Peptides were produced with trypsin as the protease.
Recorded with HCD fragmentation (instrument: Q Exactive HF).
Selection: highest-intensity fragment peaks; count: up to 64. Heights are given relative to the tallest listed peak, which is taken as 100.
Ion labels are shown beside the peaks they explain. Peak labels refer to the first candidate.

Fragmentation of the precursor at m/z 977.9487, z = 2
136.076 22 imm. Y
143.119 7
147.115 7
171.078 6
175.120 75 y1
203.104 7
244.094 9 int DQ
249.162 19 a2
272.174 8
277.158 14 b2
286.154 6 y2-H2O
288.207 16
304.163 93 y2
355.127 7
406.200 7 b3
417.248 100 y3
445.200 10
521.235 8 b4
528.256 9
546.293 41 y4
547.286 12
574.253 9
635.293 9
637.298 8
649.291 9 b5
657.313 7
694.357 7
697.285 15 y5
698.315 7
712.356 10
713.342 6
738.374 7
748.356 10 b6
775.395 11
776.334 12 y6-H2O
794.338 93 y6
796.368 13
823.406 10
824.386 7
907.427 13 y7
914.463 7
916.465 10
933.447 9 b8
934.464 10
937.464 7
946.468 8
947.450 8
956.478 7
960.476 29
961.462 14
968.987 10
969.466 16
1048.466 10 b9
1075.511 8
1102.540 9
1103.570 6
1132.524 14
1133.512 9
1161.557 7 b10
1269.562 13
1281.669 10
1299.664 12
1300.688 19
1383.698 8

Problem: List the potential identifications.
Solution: YLEDQVNADLPC[Trioxidation]EIER 0.90